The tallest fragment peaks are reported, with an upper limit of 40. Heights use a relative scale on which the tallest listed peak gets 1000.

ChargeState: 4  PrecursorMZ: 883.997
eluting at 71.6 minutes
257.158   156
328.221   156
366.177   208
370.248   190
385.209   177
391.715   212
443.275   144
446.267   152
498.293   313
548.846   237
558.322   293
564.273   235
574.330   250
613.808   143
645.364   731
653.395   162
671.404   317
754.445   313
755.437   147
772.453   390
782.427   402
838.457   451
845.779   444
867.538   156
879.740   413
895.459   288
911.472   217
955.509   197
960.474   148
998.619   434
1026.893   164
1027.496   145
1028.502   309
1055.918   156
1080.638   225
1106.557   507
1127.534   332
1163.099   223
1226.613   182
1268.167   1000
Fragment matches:
y4 446.267
y5 +Q 574.330
y6 +A 645.364
y7 +H 782.427
y7^2 391.715
y8 +E 911.472
y10 +TD 1127.534
y10^2 564.273
y11 +V 1226.613
y11^2 613.808
y16^2 895.459
y18^2 +HE 1028.502
y20^2 +GV 1106.557
y21^2 +L 1163.099
y23^2 +PL 1268.167
y23^3 845.779
b3 +[Carbamidomethyl]-LAK 370.248
b5 +ST 558.322
b6 +L 671.404
b7 +T 772.453
b8^2 +L 443.275
b9 +I 998.619
b20^2 1080.638
b6-H2O 653.395
b7-H2O 754.445
prec-NH3^4 879.740
LTL internal 328.221
VHE internal 366.177
Likeliest peptide: [Carbamidomethyl]-LAKSTLTLIPLLGVHEVVFAFVTDEHAQGTLR
Match probability: 75%
Other possibilities: something else (25%)
Observed mass: 3531.959 Da

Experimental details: The origin of the sample is Homo sapiens. Recorded for this sample: strain: FreeStyle 293-F; material: cells; treatment: glucagon (1-29); dose: 1 µM; time: 10 min. Enzyme used for proteolysis: trypsin.